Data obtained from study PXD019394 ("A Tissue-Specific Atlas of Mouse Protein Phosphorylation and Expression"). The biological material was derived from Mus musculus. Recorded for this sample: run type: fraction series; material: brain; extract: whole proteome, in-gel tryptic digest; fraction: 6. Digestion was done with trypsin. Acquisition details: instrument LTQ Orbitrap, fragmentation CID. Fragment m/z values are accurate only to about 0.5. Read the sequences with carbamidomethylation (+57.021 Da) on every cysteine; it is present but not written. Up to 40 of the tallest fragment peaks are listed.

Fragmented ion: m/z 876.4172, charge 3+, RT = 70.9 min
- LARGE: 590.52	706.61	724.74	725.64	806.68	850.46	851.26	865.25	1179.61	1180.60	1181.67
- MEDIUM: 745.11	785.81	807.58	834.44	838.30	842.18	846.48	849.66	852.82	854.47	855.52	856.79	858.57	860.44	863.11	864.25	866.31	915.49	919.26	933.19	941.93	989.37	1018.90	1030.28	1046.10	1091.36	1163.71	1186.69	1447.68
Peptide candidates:
* CELSSSVQTDINLPYLTMDASGPK via the M+1 peak - 55%
Peak annotations:
806.68  y8
919.26  y9
1179.61  y11
590.52  y11++
1447.68  b13
724.74  b13++
854.47  b15++
1163.71  b21++
807.58  y8 iso1